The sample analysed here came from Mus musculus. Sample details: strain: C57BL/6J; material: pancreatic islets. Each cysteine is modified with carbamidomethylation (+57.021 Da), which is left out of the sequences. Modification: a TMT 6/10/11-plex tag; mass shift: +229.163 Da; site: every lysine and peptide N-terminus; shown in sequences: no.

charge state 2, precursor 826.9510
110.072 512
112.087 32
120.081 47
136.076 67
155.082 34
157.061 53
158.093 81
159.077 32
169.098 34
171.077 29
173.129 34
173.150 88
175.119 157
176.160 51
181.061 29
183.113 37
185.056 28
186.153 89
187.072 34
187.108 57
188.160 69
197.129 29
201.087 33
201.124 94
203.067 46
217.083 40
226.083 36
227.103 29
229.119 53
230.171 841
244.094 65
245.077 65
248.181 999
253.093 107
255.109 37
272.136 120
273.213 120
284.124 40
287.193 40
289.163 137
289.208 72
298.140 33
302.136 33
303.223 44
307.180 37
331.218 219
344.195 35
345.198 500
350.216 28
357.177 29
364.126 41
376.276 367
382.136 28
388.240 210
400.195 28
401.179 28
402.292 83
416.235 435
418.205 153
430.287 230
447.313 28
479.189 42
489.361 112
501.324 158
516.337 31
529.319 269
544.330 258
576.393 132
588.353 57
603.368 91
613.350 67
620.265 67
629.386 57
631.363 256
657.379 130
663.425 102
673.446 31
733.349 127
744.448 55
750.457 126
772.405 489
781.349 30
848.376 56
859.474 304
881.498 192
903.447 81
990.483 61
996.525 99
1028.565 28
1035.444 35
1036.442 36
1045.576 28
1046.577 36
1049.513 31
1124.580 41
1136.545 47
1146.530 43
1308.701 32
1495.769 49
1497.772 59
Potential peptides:
  DALQN(+0.98)MSSSLK | 0.99
Modifications: deamidation on N5; Molecular formula: C64[13C]8H123N15[15N]2O24S; Calculated mass: 1651.8857 Da; Error: +1.1 ppm; Source protein: Prominin-1 (Prom1, O54990); Residues: 269-279; Precursor neutral mass: 1651.887 Da
Peak identities: cleaved tag (230.171); b1 (345.198); internal-LQN(+0.98) (357.177); y1 (376.276); a2 (388.240); b2 (416.235); y2 (489.361); a3 (501.324); b3 (529.319); y3 (576.393); a4 (629.386); b4 (657.379); y4 (663.425); y5 (750.457); b5 (772.405); y6 (881.498); b6 (903.447); b7 (990.483); y7 (996.525); y8 (1124.580); b9-H2O (1146.530); y10 (1308.701)